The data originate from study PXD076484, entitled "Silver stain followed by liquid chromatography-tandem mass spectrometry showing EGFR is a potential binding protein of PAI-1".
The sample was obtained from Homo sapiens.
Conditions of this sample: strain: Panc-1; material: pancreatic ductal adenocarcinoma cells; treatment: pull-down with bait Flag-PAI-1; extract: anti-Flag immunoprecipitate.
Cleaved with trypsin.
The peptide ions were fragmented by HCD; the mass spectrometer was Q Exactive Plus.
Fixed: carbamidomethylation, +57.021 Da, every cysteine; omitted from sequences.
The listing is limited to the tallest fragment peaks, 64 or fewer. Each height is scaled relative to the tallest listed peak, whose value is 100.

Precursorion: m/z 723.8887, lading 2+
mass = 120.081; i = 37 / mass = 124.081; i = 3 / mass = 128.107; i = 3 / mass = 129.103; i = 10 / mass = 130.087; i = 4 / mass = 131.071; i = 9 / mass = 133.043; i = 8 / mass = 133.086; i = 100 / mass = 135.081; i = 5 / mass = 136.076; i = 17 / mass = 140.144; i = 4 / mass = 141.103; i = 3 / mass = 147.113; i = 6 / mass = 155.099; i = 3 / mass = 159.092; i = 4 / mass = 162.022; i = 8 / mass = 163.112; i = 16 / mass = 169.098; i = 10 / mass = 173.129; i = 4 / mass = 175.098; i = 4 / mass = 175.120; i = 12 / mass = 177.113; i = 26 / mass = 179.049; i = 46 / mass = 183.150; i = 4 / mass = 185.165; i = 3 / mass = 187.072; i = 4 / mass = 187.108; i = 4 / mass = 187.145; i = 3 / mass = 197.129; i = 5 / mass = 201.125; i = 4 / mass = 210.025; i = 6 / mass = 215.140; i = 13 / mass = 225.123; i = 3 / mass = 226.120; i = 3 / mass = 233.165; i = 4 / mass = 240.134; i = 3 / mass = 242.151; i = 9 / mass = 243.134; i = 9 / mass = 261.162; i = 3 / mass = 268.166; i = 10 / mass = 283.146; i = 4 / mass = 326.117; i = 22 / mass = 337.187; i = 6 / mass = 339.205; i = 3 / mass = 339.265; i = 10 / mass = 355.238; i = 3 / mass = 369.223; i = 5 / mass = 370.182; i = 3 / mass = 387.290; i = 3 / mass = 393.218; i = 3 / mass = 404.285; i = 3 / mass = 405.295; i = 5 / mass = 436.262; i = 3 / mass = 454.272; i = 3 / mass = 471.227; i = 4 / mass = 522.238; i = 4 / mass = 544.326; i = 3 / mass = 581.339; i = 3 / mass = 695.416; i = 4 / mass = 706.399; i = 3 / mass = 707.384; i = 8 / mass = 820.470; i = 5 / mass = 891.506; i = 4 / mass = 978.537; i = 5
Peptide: ELAPAVSVLQLFC
Confidence: 25%
Precursor neutral mass: 1445.763 Da
Ion assignments:
179.049  y1
120.081  imm(F)
326.117  y2
215.140  a2
268.166  internal PAV
243.134  b2
133.043  imm(C(cam))
339.205  internal APAV
225.123  b2-18
240.134  internal APA
581.339  b6
393.218  b4-18